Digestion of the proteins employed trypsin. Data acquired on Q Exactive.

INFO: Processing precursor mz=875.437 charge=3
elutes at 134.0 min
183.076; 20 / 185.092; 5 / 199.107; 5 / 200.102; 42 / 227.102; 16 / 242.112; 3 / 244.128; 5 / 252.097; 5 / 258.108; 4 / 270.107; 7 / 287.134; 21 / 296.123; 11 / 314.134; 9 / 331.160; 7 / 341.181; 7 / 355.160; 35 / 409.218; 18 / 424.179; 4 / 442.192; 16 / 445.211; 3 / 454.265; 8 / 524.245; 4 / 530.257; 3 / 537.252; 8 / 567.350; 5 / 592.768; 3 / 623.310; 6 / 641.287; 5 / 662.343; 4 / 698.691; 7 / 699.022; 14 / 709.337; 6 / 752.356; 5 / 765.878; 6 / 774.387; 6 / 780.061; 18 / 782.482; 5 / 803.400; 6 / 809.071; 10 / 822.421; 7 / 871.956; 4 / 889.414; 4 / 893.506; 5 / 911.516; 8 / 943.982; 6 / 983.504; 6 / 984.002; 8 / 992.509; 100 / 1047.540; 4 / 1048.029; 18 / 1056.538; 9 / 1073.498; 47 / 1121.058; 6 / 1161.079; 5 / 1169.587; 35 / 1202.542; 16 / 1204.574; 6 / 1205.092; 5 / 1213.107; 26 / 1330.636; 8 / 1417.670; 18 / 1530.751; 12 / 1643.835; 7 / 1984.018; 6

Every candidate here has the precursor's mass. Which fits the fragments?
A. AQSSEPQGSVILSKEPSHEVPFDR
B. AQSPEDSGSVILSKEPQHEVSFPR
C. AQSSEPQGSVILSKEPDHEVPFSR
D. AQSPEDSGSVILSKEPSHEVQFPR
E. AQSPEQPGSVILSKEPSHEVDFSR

Choice E, AQSPEQPGSVILSKEPSHEVDFSR. Matched b and y ions stand at 4 for A, 6 for B, 5 for C, 6 for D and 27 for E.

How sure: 99%
Matched peaks: 183.076 -> b2-NH3; 185.092 -> internal SP; 199.107 -> internal PE-CO; 200.102 -> b2; 227.102 -> internal PE; 242.112 -> internal PGS; 244.128 -> internal GSV; 258.108 -> internal EQ; 270.107 -> b3-NH3; 287.134 -> b3; 296.123 -> internal SPE-H2O; 314.134 -> internal SPE; 341.181 -> internal PGSV; 355.160 -> internal PEQ; 409.218 -> y3; 442.192 -> internal QSPE; 445.211 -> y7^2+; 454.265 -> internal PGSVI; 524.245 -> y4; 537.252 -> y9^2+; 567.350 -> internal PGSVIL; 592.768 -> y10-H2O^2+; 623.310 -> y5; 641.287 -> b6; 709.337 -> y12^2+; 752.356 -> y6; 765.878 -> y13^2+; 780.061 -> y21^3+; 809.071 -> y22^3+; 822.421 -> y14^2+; 871.956 -> y15^2+; 889.414 -> y7; 943.982 -> y17^2+; 983.504 -> y18-H2O^2+; 984.002 -> y18-NH3^2+; 992.509 -> y18^2+; 1047.540 -> y19-H2O^2+; 1048.029 -> y19-NH3^2+; 1056.538 -> y19^2+; 1073.498 -> y9; 1121.058 -> y20^2+; 1161.079 -> y21-NH3^2+; 1169.587 -> y21^2+; 1202.542 -> y10; 1213.107 -> y22^2+; 1330.636 -> y11; 1417.670 -> y12; 1530.751 -> y13; 1643.835 -> y14; 1984.018 -> y18